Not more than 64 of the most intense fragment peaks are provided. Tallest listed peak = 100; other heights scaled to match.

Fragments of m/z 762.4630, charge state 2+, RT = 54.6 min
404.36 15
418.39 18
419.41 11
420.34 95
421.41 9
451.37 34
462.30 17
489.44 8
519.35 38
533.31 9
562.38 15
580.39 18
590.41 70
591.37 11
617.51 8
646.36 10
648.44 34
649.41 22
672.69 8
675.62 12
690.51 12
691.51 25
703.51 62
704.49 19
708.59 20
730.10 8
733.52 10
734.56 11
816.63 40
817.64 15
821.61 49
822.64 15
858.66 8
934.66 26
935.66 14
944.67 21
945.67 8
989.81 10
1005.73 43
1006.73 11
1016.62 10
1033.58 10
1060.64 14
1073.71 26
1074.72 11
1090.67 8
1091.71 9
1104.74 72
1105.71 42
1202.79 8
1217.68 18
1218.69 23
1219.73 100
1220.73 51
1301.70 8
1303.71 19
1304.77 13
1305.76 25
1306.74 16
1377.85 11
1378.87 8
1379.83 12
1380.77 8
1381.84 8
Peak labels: 420.34 b1; 1104.74 y7; 590.41 b3; 703.51 b4; 821.61 y4; 1005.73 y6; 1105.71 y7 isotope; 816.63 b5; 519.35 b2; 451.37 y1; 1073.71 b7; 934.66 y5; 691.51 y3-NH3; 944.67 b6; 708.59 y3; 704.49 b4 isotope; 580.39 y2; 822.64 y4 isotope; 562.38 a3 or y2-H2O; 817.64 b5 isotope; 935.66 y5 isotope; 690.51 y3-H2O; 1074.72 b7 isotope; 591.37 b3 isotope; 1006.73 y6 isotope; 421.41 b1 isotope; 945.67 b6 isotope
Leading candidate: (itraq8)-DVAILQEK(itraq8) (0.99)
Modified residues: an iTRAQ 8-plex tag on the N-terminus and an iTRAQ 8-plex tag on K8; Calculated mass: 1522.9180 Da; Precursor error: -4.3 ppm; Share of listed intensity explained: 58%; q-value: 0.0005; Protein: Trophinin (AABR07037520.1, M0R5Z6); Observed mass: 1522.911 Da

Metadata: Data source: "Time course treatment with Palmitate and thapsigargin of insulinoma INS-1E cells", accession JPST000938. The sample material stems from Rattus rattus. Sample conditions: material: INS-1E insulinoma cells; strain: INS-1E. Proteins were cut into peptides with trypsin. Recorded with CID fragmentation (instrument: LTQ Orbitrap Velos). The fragment scans are low resolution (about ±0.5 m/z).